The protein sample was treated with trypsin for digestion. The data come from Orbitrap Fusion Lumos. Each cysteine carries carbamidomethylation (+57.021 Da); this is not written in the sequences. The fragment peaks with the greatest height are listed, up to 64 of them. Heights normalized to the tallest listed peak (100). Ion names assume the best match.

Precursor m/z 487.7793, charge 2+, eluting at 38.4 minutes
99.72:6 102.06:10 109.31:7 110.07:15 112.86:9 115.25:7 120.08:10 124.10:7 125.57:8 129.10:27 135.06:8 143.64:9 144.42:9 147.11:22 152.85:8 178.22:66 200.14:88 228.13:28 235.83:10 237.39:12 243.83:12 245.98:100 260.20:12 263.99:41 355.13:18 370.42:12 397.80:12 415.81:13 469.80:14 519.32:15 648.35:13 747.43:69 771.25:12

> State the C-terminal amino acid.
K = lysine.

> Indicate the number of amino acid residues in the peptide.
Its length is 9 residues.

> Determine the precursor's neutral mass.
Neutral mass: 973.544 Da; formula: (m/z − 1.00728) × 2.

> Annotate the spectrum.
102.06	immonium E
129.10	y1-18
147.11	y1
200.14	a2
228.13	b2
260.20	y2
519.32	y5
648.35	y6
747.43	y7

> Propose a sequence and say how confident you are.
NIVETGTIK, very high, 99%

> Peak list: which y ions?
y1, y2, y5, y6 and y7.

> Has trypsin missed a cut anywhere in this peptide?
No missed sites.

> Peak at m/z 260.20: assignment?
m/z 260.20 is assigned as y2, that is, the last 2 residues (IK), charge 1+.